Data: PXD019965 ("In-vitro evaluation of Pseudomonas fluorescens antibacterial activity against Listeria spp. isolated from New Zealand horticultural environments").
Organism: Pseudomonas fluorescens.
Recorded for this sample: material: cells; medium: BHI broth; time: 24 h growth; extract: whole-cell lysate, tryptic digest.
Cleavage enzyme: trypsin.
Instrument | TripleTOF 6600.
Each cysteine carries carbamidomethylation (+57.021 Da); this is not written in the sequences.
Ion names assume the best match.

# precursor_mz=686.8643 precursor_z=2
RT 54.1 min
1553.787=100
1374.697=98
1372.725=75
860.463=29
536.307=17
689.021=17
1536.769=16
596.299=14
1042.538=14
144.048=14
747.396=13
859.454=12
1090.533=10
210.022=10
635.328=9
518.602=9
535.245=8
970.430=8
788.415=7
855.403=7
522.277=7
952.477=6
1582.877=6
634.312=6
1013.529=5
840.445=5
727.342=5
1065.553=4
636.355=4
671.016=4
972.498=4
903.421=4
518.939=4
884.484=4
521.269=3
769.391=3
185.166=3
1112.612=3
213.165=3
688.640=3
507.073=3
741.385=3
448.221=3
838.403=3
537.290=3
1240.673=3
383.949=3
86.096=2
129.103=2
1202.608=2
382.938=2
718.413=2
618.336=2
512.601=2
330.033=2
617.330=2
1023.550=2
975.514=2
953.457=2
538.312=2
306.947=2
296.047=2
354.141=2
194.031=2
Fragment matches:
- imm. L/I, 86.096
- y1-H2O, 129.103
- b6-H2O, 618.336
- b6, 636.355
- y8, 952.477
- y9, 1065.553
- y10, 1202.608
- prec, 1372.725
Suggested sequence: AVHINTQFEVSK
Estimated probability: 0.90
Mods: none
Elemental formula: C61H97N17O19
Bonds covered: 4 of 11
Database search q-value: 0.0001
Measured neutral mass: 1371.714 Da